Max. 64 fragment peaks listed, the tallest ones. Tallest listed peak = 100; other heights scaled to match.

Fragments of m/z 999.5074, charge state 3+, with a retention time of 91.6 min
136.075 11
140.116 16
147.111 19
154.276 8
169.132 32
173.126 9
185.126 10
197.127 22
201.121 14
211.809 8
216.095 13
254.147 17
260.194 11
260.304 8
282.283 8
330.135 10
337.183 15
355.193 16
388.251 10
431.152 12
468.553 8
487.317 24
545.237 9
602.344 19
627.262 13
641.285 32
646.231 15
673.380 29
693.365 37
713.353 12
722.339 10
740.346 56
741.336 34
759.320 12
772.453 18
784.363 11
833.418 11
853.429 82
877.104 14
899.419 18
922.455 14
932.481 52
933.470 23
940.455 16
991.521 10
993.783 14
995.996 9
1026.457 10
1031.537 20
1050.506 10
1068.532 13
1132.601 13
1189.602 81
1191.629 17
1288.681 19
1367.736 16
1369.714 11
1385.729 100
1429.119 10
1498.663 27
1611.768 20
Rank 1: LSSTHDVISQNNSDLPVGTVC(cam)VADVQLK (high)
PTMs: carbamidomethylation on C21
Theoretical neutral mass: 2995.4921 Da
Matched intensity: 74%
Bond coverage: 20 of 27
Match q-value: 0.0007
Precursor neutral mass: 2995.500 Da
Order not fixed by the main ion series: L1-S2, S3-D6, N11-D14
Ion assignments: 147.111 [y1], 169.132 [int(PV-CO)], 173.126 [a2], 197.127 [int(PV)], 201.121 [b2], 216.095 [int(SQ)], 254.147 [int(PVG)], 260.194 [y2], 330.135 [int(SQN)], 355.193 [int(PVGT)], 388.251 [y3], 487.317 [y4], 602.344 [y5], 641.285 [b6], 673.380 [y6], 693.365 [y13++], 722.339 [b7-H2O], 740.346 [b7], 741.336 [b14-NH3++], 772.453 [y7], 853.429 [b8], 922.455 [b9-H2O], 932.481 [y8], 940.455 [b9], 1031.537 [y9], 1050.506 [b10-H2O], 1068.532 [b10], 1132.601 [y10], 1189.602 [y11], 1288.681 [y12], 1367.736 [y13-H2O], 1385.729 [y13], 1498.663 [b14], 1611.768 [b15]

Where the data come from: Conditions of this sample: organism: Nicotiana benthamiana. The peptides result from digestion with trypsin. MS instrument: Orbitrap Exploris 480 | fragmentation: HCD.